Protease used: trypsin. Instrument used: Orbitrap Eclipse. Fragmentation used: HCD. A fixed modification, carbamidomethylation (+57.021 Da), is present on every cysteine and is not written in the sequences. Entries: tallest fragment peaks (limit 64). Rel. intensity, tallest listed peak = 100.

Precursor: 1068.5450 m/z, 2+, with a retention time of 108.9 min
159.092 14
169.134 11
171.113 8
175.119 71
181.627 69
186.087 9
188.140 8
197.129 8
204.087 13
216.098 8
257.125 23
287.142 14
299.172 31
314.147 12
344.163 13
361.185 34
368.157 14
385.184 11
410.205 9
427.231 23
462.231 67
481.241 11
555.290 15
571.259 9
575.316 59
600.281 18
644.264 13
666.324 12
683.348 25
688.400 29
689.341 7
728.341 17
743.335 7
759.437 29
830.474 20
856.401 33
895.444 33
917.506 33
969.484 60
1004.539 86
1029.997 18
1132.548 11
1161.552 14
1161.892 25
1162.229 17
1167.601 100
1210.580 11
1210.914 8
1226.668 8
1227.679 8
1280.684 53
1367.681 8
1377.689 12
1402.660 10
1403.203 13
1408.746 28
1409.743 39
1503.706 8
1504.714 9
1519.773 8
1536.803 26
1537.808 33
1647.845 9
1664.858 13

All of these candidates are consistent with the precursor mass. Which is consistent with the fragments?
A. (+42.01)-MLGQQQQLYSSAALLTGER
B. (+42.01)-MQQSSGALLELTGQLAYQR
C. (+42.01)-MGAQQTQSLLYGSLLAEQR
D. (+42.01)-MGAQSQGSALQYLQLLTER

Option A. How many b and y ions match? 21 for A, 1 for B, 2 for C and 2 for D.

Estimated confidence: 99%
Fragment ions: y1 175.119, y3 361.185, y4 462.231, y5 575.316, y6 688.400, y7 759.437, y8 830.474, y9 917.506, y10 1004.539, y11 1167.601, y12 1280.684, y13 1408.746, y14 1536.803, y15 1664.858, b2 287.142, b3 344.163, b5 600.281, b6 728.341, b7 856.401, b8 969.484, b9 1132.548, y14-NH3 1519.773, y15-NH3 1647.845, internal-LG 171.113, internal-GQ 186.087, internal-QQ 257.125, internal-LGQ 299.172, internal-GQQ 314.147, internal-QQQ 385.184, internal-LGQQ 427.231, y13 isotope 1409.743, y14 isotope 1537.808